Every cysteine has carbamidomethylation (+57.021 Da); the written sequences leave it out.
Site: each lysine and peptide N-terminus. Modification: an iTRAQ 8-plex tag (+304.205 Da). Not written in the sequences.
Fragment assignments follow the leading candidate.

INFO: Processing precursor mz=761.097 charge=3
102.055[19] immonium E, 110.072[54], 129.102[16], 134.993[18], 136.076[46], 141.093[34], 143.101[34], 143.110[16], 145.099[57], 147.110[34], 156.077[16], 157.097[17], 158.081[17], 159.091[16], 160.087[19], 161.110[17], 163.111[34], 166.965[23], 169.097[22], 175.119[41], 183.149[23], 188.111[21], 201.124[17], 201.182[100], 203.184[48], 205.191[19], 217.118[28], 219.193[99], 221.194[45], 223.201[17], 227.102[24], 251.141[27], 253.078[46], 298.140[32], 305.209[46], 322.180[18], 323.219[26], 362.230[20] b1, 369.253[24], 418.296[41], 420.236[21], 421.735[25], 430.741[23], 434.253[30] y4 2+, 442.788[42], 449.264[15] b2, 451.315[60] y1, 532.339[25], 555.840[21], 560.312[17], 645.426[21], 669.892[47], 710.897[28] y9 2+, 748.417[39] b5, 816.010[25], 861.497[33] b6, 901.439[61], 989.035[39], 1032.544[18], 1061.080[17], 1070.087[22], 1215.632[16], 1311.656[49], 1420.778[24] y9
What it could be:
1. GSLGELPIVEDEMRK (90%)
Mods: only the fixed ones
Elemental formula: C85[13C]14H169N25[15N]2O31S
Monoisotopic mass: 2280.2609 Da
Taxon: Penaeus vannamei
Residues whose order the peaks leave open: L3-E5, P7-D11, E12-R14

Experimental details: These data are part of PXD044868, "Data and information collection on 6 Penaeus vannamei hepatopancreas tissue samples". Taxon: Penaeus vannamei. The sample: material: hepatopancreas; treatment: white spot syndrome virus infection; time: 12 h post infection. Digestion protease: trypsin. Instrument: Q Exactive HF.